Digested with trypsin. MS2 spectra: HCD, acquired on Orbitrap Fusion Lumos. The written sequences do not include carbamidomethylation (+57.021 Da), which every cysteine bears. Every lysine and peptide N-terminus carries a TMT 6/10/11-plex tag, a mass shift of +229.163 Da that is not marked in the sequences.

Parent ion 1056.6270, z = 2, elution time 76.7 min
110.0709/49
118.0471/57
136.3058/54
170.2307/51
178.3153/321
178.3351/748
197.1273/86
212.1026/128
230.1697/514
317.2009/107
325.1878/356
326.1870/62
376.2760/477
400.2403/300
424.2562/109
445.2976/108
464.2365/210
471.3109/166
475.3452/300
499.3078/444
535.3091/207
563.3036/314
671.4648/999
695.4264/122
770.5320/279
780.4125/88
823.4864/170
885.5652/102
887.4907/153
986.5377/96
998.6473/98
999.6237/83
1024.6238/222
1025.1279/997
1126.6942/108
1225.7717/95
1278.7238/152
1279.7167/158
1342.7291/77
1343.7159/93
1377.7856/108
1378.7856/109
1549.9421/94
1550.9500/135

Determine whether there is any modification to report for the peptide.
Yes, list oxidation on M2.

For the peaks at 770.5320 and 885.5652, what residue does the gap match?
Observed difference: 115.0332. Matching residue: aspartate (D). Residue mass: 115.0269.

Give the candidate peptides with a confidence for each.
SM(+15.99)VPVQVQLDVPVVK - 99%

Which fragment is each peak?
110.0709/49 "?"
118.0471/57 "?"
136.3058/54 "?"
170.2307/51 "?"
178.3153/321 "?"
178.3351/748 "?"
197.1273/86 "?"
212.1026/128 "?"
230.1697/514 "intact tag"
317.2009/107 "b1"
325.1878/356 "int(PVQ)"
326.1870/62 "?"
376.2760/477 "y1"
400.2403/300 "b2-CH4SO"
424.2562/109 "int(VPVQ)"
445.2976/108 "?"
464.2365/210 "b2"
471.3109/166 "?"
475.3452/300 "y2"
499.3078/444 "b3-CH4SO"
535.3091/207 "a3"
563.3036/314 "b3"
671.4648/999 "y4"
695.4264/122 "b5-CH4SO"
770.5320/279 "y5"
780.4125/88 "?"
823.4864/170 "b6-CH4SO"
885.5652/102 "y6"
887.4907/153 "b6"
986.5377/96 "b7"
998.6473/98 "y7"
999.6237/83 "?"
1024.6238/222 "p-CH4SO(2+)"
1025.1279/997 "?"
1126.6942/108 "y8"
1225.7717/95 "y9"
1278.7238/152 "b10-CH4SO"
1279.7167/158 "b10-CH4SO iso1"
1342.7291/77 "b10"
1343.7159/93 "?"
1377.7856/108 "b11-CH4SO"
1378.7856/109 "b11-CH4SO iso1"
1549.9421/94 "y12"
1550.9500/135 "y12 iso1"

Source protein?
Regulator of chromosome condensation (RCC1, P18754), residues 162 to 176.